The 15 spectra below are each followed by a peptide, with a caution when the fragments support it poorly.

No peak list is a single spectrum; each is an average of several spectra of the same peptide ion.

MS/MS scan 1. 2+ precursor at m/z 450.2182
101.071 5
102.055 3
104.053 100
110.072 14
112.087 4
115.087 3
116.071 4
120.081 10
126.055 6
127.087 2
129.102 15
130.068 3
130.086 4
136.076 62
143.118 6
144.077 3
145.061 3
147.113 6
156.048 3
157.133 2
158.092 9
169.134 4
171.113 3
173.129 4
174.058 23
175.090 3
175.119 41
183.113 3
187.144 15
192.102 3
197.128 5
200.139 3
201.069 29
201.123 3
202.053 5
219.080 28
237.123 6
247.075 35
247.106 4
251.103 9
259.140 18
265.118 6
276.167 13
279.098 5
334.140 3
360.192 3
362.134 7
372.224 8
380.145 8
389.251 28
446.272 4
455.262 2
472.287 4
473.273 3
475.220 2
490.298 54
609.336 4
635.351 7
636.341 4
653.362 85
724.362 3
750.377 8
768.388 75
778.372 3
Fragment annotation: 175.119 y1 +R, 276.167 y2 +T, 389.251 y3 +L, 490.298 y4 +T, 653.362 y5 +Y, 768.388 y6 +D, 247.075 b2 +MD, 158.092 y1-NH3, 259.140 y2-NH3, 372.224 y3-NH3, 472.287 y4-H2O, 473.273 y4-NH3, 635.351 y5-H2O, 636.341 y5-NH3, 750.377 y6-H2O, 219.080 a2, 237.123 int. YT-CO, 247.106 int. YT-H2O, 251.103 int. DY-CO, 265.118 int. YT, 279.098 int. DY, 362.134 int. DYT-H2O, 380.145 int. DYT, 104.053 Imm-M, 112.087 Imm-R-NH3, 136.076 Imm-Y
Shortlist:
* MDYTLTR | confident
Chemical formula: C38H62N10O13S

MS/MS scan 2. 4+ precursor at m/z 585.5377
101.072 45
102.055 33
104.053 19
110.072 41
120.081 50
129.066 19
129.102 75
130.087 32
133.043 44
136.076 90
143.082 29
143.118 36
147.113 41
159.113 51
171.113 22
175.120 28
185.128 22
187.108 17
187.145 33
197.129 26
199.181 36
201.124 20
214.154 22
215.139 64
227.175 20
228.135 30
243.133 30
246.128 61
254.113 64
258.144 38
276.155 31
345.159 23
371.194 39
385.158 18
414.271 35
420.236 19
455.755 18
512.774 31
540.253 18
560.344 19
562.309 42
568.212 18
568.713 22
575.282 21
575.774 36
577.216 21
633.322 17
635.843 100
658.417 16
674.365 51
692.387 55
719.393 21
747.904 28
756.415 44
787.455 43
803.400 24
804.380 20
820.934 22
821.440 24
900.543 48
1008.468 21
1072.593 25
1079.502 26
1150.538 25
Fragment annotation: 147.113 y1 +K, 276.155 y2 +E, 719.393 y6, 1008.468 y8 +C(+57.02)E, 1079.502 y9 +A, 540.253 y9(2+), 1150.538 y10 +A, 575.774 y10(2+), 575.282 b5, 803.400 b7 +VE, 129.102 y1-H2O, 130.087 y1-NH3, 258.144 y2-H2O, 102.055 Imm-E, 104.053 Imm-M, 133.043 Imm-C(cam)
Shortlist:
* MKSDLVELC(+57.02)LAAC(+57.02)ESKLDEK | probable
Chemical formula: C97H167N25O35S3

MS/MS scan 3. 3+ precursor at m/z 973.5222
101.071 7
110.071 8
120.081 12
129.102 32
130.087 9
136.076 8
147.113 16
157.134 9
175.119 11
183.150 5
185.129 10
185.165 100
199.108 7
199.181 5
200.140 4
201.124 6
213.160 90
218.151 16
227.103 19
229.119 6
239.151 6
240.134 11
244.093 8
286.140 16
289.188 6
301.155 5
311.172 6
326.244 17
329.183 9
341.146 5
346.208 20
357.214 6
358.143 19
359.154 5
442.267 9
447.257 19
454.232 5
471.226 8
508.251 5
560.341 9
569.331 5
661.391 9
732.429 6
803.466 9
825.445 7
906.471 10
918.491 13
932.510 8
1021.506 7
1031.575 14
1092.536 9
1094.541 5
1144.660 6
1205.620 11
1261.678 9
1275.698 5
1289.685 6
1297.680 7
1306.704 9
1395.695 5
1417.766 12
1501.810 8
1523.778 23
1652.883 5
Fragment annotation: 147.113 y1 +K, 218.151 y2 +A, 289.188 y3 +A, 346.208 y4 +G, 447.257 y5 +T, 560.341 y6 +L, 661.391 y7 +T, 732.429 y8 +A, 803.466 y9 +A, 918.491 y10 +D, 1031.575 y11 +I, 1144.660 y12 +I, 1275.698 y13 +M, 1501.810 y15 +PE, 213.160 b2 +LV, 326.244 b3 +L, 569.331 b6 +ADG, 932.510 b9 +LID(+21.98), 1289.685 b13, 1417.766 b14 +K, 129.102 y1-H2O, 130.087 y1-NH3, 200.140 y2-H2O, 201.124 y2-NH3, 329.183 y4-NH3, 185.165 a2, 1261.678 a13, 157.134 int. LA-CO, 185.129 int. LA, 199.108 int. PE-CO, 227.103 int. PE, 229.119 int. ID, 244.093 int. ADG, 286.140 int. DGL, 301.155 int. TGAA, 357.214 int. AATL, 358.143 int. PEM, 359.154 int. DAAT, 471.226 int. PEMI, 101.071 Imm-Q
Shortlist:
* LVLADGLIDASAQKPEMIIDAATLTGAAK with a sodium ion in place of a proton (+21.982 Da) (unlocalised) | confident

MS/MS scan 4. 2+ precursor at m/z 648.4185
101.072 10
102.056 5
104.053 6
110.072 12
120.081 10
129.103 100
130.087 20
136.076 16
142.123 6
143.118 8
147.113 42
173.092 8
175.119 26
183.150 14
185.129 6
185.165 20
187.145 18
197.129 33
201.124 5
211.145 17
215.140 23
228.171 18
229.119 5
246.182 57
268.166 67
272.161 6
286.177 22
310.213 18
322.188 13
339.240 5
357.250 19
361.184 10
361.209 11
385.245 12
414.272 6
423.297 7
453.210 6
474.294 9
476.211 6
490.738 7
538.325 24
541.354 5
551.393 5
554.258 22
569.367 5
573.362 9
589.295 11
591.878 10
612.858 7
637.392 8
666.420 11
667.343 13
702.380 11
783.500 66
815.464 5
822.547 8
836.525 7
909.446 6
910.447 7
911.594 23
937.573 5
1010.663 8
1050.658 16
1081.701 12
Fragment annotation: 147.113 y1 +K, 246.182 y2 +V, 361.209 y3 +D, 474.294 y4 +I, 573.362 y5 +V, 783.500 y7 +PI, 911.594 y8 +K, 1010.663 y9 +V, 1081.701 y10 +A, 541.354 y10(2+), 591.878 y11(2+) +T, 215.140 b2 +LT, 286.177 b3 +A, 385.245 b4 +V, 822.547 b8, 1050.658 b10 +ID, 129.103 y1-H2O, 130.087 y1-NH3, 228.171 y2-H2O, 197.129 b2-H2O, 268.166 b3-H2O, 187.145 a2, 357.250 a4, 173.092 int. TA, 183.150 int. PI-CO, 201.124 int. ID-CO, 211.145 int. PI, 229.119 int. ID, 272.161 int. TAV, 310.213 int. PIV, 339.240 int. KPI, 423.297 int. PIVI, 538.325 int. PIVID, 637.392 int. PIVIDV
Shortlist:
* LTAVKPIVIDVK | confident
Chemical formula: C61H110N14O16

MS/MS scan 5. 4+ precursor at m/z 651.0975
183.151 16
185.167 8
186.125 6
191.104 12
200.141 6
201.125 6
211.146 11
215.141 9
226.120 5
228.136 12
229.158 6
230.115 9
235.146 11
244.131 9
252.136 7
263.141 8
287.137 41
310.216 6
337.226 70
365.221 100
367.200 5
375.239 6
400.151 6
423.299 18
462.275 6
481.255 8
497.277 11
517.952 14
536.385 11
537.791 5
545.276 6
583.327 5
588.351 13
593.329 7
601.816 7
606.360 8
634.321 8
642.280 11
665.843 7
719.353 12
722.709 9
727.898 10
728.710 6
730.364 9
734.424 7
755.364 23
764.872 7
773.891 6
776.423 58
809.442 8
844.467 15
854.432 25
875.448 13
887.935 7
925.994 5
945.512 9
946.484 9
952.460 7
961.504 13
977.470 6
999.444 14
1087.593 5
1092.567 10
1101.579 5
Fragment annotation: 367.200 y3 +YGK, 719.353 y6 +SQH, 875.448 y8 +GV, 946.484 y9 +A, 727.898 y14(2+), 776.423 y15(2+) +P, 517.952 y15(3+), 583.327 y17(3+) +PV, 400.151 b3 +MMH, 642.280 b5 +LE, 755.364 b6 +L, 854.432 b7 +V, 186.125 y2-H2O, 226.120 int. GVS-H2O, 228.136 int. AGV, 244.131 int. GVS, 310.216 int. LVP, 365.221 int. PPVA, 606.360 int. PPVAQL
Shortlist:
* MMHLELVPVPPVAQLAGVSQHYGK | probable
Chemical formula: C118H189N31O31S2

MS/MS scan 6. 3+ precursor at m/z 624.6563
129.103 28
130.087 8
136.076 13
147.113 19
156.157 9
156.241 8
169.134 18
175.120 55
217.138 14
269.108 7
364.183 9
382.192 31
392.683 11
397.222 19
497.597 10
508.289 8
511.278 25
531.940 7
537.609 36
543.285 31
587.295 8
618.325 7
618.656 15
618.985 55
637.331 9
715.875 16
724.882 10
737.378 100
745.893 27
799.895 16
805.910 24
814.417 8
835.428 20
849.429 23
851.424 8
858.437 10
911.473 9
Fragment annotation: 175.120 y1 +R, 508.289 y4 +YAV, 637.331 y5 +E, 397.222 y6(2+) +R, 511.278 y8(2+) +VE, 745.893 y12(2+), 497.597 y12(3+), 814.417 y13(2+) +H, 543.285 y13(3+), 382.192 b3 +LMH, 851.424 b7, 618.325 b10(2+) +VER, 799.895 b13(2+) +EYA, 849.429 b14(2+) +V, 737.378 y12-NH3(2+), 805.910 y13-NH3(2+), 364.183 b3-H2O, 217.138 a2, 618.656 precursor-H2O(3+), 618.985 precursor-NH3(3+), 269.108 int. MH, 136.076 Imm-Y
Shortlist:
* LMHPSREVEREYAVR | confident
Chemical formula: C80H130N26O24S

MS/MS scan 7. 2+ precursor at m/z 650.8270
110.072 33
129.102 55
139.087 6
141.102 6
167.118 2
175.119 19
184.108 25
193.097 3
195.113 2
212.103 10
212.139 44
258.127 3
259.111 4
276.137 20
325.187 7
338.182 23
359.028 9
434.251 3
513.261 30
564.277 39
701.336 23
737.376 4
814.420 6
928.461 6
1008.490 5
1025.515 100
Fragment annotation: 175.119 y1 +R, 338.182 y2 +Y, 564.277 y4 +PE, 701.336 y5 +H, 814.420 y6 +I, 928.461 y7 +N, 1025.515 y8 +P, 513.261 y8(2+), 276.137 b2 +M(+15.99)K, 737.376 b6, 1008.490 y8-NH3, 212.139 b2-CH4SO, 258.127 b2-H2O, 259.111 b2-NH3, 184.108 int. PN-CO, 212.103 int. PN, 325.187 int. PNI, 110.072 Imm-H
Shortlist:
* M(+15.99)KPNIHPEYR | confident
Chemical formula: C57H89N17O16S

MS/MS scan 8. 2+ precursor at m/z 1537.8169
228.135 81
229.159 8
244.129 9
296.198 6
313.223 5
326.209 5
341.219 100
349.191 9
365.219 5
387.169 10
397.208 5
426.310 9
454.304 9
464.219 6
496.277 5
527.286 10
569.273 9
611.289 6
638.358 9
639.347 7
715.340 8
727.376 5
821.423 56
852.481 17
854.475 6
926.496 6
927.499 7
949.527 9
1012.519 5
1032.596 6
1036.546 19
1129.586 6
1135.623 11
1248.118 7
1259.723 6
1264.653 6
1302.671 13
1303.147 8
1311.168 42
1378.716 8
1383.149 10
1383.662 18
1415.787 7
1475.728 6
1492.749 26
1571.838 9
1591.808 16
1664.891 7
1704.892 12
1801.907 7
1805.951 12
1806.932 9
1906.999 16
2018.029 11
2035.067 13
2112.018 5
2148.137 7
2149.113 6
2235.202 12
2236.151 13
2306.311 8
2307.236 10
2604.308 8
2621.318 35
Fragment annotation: 349.191 y3 +MAK, 464.219 y4 +D, 611.289 y5 +F, 821.423 y7 +PL, 949.527 y8 +K, 1036.546 y9 +S, 1135.623 y10 +V, 1264.653 y11 +E, 1378.716 y12 +N, 1492.749 y13 +N, 1591.808 y14 +V, 1704.892 y15 +L, 1805.951 y16 +T, 1906.999 y17 +T, 2035.067 y18 +Q, 2148.137 y19 +I, 2235.202 y20 +S, 2621.318 y24, 1311.168 y24(2+), 228.135 b2 +LN, 341.219 b3 +L, 454.304 b4 +I, 927.499 b9, 1475.728 y13-NH3, 2018.029 y18-NH3, 2604.308 y24-NH3, 1302.671 y24-NH3(2+), 313.223 a3, 426.310 a4, 387.169 int. PSMA, 1806.932 y16 iso1, 2149.113 y19 iso1
Shortlist:
* LNLIPSMASIQTTLVNNEVSKPLFDMAK | confident
Chemical formula: C136H228N34O42S2

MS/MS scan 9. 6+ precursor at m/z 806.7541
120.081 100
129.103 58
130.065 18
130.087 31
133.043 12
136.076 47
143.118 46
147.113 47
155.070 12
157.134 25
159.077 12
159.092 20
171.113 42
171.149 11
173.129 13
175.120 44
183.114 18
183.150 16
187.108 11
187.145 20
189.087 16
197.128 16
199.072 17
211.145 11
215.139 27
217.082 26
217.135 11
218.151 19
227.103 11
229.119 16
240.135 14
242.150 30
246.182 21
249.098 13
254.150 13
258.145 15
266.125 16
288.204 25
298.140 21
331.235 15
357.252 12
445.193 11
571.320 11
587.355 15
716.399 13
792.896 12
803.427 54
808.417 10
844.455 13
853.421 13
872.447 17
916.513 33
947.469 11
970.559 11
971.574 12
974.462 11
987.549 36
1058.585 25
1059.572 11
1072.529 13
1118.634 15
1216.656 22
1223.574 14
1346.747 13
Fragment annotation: 147.113 y1 +K, 218.151 y2 +A, 331.235 y3 +L, 587.355 y5 +QQ, 716.399 y6 +E, 803.427 y7 +S, 916.513 y8 +L, 987.549 y9 +A, 1058.585 y10 +A, 1216.656 y12 +SA, 129.103 y1-H2O, 130.087 y1-NH3, 240.135 int. AVS-H2O, 258.145 int. AVS, 120.081 Imm-F, 1059.572 y10 iso1
Shortlist:
* M(+15.99)AEN(+0.98)GRLNALPDVLEQFIHLRAVSEATAEVDVISAAALSEQQLAK | likely
* M(+15.99)AENGRLN(+0.98)ALPDVLEQFIHLRAVSEATAEVDVISAAALSEQQLAK | unlikely
Positional isomers that this scan does not fully resolve.

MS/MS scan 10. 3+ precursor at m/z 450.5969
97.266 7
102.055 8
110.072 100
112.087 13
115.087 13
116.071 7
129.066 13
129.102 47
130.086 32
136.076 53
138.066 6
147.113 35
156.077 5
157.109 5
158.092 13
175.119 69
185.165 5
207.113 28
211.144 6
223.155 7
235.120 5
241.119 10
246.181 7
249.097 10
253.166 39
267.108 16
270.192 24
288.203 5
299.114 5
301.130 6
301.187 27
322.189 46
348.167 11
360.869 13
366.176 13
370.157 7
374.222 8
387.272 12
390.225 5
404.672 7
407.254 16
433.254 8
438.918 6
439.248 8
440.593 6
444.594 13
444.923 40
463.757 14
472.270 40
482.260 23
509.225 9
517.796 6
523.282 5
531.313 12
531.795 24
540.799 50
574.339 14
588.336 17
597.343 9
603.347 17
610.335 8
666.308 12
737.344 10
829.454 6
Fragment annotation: 175.119 y1 +R, 288.203 y2 +L, 387.272 y3 +V, 603.347 y5 +SE, 472.270 y8(2+) +PSR, 540.799 y9(2+) +H, 360.869 y9(3+), 270.192 b2 +LR, 407.254 b3 +H, 374.222 b6(2+) +PSR, 482.260 b8(2+) +SE, 531.795 b9(2+) +V, 588.336 b10(2+) +L, 157.109 y1-H2O, 158.092 y1-NH3, 829.454 y7-NH3, 463.757 y8-NH3(2+), 610.335 y10-NH3(2+), 253.166 b2-NH3, 390.225 b3-NH3, 523.282 b9-NH3(2+), 444.594 precursor-H2O(3+), 444.923 precursor-NH3(3+), 235.120 int. HP, 102.055 Imm-E, 110.072 Imm-H, 112.087 Imm-R-NH3
Shortlist:
* LRHPSRSEVLR | confident
Chemical formula: C57H100N22O16

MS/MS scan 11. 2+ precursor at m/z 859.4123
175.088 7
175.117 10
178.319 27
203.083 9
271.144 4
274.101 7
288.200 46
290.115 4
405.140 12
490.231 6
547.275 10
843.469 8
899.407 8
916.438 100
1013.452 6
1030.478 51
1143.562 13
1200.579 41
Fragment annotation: 175.117 y1 +R, 288.200 y2 +I, 547.275 y5 +GSD, 916.438 y9, 1030.478 y10 +N, 1143.562 y11 +L, 1200.579 y12 +G, 203.083 b2 +MA, 290.115 b3 +S, 405.140 b4 +D, 1013.452 b10, 175.088 a2, 274.101 int. ASD
Shortlist:
* MASDLGLNPNSAGSDIR | confident
Chemical formula: C69H116N22O27S

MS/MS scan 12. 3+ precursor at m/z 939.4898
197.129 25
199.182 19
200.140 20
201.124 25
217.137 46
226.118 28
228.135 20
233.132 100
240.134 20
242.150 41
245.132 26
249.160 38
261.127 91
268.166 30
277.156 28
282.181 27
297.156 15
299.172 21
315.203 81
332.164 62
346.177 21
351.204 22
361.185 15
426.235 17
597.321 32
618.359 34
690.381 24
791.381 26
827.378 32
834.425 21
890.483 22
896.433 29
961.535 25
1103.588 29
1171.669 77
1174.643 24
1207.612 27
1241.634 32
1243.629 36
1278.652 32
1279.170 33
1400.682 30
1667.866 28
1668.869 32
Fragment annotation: 315.203 y3 +PAK, 690.381 y6 +FVE, 890.483 y8 +SI, 961.535 y9 +A, 1171.669 y11 +PL, 1667.866 y15, 834.425 y15(2+), 1207.612 y22(2+), 1278.652 y24(2+) +AA, 261.127 b2 +M(+15.99)L, 332.164 b3 +A, 200.140 y2-H2O, 201.124 y2-NH3, 426.235 y4-H2O, 197.129 b2-CH4SO, 268.166 b3-CH4SO, 233.132 a2, 217.137 int. ML-CO, 228.135 int. AGV, 245.132 int. ML, 282.181 int. PLA, 299.172 int. AAGV, 361.185 int. VNF, 1279.170 y24(2+) iso1, 1668.869 y15 iso1
Shortlist:
* M(+15.99)LAAGVNFMVVHDMLPLASIFVEPAK | probable
Chemical formula: C129H206N30O34S3

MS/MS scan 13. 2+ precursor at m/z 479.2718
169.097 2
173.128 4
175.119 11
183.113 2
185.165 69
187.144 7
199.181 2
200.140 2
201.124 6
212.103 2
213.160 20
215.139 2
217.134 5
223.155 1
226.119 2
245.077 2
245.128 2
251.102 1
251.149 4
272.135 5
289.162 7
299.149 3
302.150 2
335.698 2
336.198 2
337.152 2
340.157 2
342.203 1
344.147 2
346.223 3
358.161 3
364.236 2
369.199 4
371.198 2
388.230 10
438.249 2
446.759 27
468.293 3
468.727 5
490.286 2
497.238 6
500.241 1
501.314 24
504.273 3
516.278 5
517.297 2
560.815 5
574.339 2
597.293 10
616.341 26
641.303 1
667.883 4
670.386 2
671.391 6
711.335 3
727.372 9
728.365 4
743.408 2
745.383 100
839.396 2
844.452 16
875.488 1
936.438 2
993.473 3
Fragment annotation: 175.119 y1 +R, 289.162 y2 +N, 388.230 y3 +V, 501.314 y4 +L, 616.341 y5 +D, 745.383 y6 +E, 844.452 y7 +V, 213.160 b2 +LV, 342.203 b3 +E, 272.135 y2-NH3, 727.372 y6-H2O, 185.165 a2, 245.077 int. ED, 344.147 int. VED, 358.161 int. EDL, 728.365 y6-H2O iso1
Shortlist:
* LVEDLVNR | confident
Chemical formula: C41H72N12O14

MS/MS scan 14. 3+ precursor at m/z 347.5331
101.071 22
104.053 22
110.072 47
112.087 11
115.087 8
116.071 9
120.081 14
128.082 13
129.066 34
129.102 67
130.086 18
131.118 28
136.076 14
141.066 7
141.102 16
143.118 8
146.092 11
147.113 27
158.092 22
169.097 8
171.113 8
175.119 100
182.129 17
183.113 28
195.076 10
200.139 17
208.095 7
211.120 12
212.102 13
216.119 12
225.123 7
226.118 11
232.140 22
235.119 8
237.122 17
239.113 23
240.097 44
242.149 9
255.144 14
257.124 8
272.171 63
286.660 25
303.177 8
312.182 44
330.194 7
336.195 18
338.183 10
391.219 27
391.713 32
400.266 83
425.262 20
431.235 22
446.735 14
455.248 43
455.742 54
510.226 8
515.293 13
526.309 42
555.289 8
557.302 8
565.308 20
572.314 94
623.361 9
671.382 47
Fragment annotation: 175.119 y1 +R, 272.171 y2 +P, 400.266 y3 +K, 515.293 y4 +D, 572.314 y5 +G, 286.660 y5(2+), 671.382 y6 +V, 336.195 y6(2+), 242.149 b2 +LQ, 158.092 y1-NH3, 255.144 y2-NH3, 555.289 y5-NH3, 391.219 y7-H2O(2+), 391.713 y7-NH3(2+), 455.248 y8-H2O(2+), 455.742 y8-NH3(2+), 225.123 b2-NH3, 257.124 int. QQ, 101.071 Imm-Q, 112.087 Imm-R-NH3
Shortlist:
* LQQVGDKPR | confident
Chemical formula: C44H77N15O14

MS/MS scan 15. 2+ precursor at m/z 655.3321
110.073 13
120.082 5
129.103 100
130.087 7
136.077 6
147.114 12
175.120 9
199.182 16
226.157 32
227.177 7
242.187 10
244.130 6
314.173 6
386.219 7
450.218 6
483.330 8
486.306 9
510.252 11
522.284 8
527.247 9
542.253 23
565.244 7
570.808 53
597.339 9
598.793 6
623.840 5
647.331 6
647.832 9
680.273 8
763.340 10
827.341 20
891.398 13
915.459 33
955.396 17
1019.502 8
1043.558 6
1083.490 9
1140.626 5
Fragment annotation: 175.120 y1 +R, 450.218 y3 +M(+15.99)Q, 565.244 y4 +D, 680.273 y5 +D, 827.341 y6 +F, 955.396 y7 +Q, 1083.490 y8 +K, 542.253 y8(2+), 598.793 y9(2+) +L, 227.177 b2 +LL, 483.330 b4 +KQ, 386.219 y3-CH4SO, 763.340 y6-CH4SO, 891.398 y7-CH4SO, 1019.502 y8-CH4SO, 510.252 y8-CH4SO(2+), 199.182 a2, 120.082 Imm-F
Shortlist:
* LLKQFDDM(+15.99)QR | confident
Chemical formula: C56H92N16O18S

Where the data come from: The sample material stems from Escherichia coli. The fragments were produced by HCD.